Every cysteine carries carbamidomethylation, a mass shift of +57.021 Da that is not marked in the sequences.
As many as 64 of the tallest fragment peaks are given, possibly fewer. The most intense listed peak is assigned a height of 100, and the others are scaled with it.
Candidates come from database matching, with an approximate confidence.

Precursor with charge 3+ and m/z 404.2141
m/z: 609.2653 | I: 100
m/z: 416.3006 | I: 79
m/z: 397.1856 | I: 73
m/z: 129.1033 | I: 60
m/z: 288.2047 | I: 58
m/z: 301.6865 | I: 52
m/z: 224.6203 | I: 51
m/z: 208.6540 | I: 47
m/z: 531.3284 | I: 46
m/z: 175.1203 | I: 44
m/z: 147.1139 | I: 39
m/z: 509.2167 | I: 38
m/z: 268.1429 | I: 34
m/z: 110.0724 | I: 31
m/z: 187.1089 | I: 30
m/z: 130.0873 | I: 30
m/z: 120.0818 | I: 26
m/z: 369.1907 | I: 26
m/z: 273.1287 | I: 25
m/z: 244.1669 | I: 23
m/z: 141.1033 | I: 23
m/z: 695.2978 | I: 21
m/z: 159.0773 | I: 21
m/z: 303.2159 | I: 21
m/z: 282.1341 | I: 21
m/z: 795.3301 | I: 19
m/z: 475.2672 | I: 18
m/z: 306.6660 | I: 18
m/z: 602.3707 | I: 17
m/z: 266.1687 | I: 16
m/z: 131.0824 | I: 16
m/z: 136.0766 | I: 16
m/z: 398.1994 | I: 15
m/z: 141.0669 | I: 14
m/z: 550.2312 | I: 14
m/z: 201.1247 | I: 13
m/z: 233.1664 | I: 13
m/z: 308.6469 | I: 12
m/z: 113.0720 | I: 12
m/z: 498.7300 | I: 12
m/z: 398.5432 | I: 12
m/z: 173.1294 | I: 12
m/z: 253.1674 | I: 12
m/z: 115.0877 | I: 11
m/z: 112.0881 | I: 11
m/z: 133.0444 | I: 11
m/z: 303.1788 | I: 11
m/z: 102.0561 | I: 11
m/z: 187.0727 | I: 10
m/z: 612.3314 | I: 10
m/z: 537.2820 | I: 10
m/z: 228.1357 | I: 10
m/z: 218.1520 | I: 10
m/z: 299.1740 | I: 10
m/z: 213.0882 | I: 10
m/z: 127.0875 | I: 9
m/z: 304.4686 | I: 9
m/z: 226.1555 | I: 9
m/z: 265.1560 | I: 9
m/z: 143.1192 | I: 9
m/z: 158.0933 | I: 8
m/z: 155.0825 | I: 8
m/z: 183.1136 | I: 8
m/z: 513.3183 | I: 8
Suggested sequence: (pyro)-QREPDADIRK (prob. 99%)
PTMs: cyclisation to pyroglutamate on the N-terminus
Elemental formula: C50H83N17O18
Calculated monoisotopic mass: 1209.6102 Da
Precursor error: +8.5 ppm
Bond coverage: 7 of 9
Source protein: Protein HGH1 homolog (HGH1, Q9BTY7)
Fragment assignments: y1 = 147.11 | y2 = 303.22 | y3 = 416.30 | y3++ = 208.65 | y4 = 531.33 | y4++ = 266.17 | y5 = 602.37 | y5++ = 301.69 | b2 = 268.14 | b3 = 397.19 | b5 = 609.27 | b7 = 795.33 | y1-H2O = 129.10 | y1-NH3 = 130.09 | y4-H2O = 513.32 | a3 = 369.19 | int(DA-CO) = 159.08 | int(DA) = 187.07 | int(PD) = 213.09 | imm(E) = 102.06 | imm(R-NH3) = 112.09

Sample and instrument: Origin (species): Homo sapiens. Enzymatic digestion was performed using trypsin. Tandem mass spectra were obtained by HCD.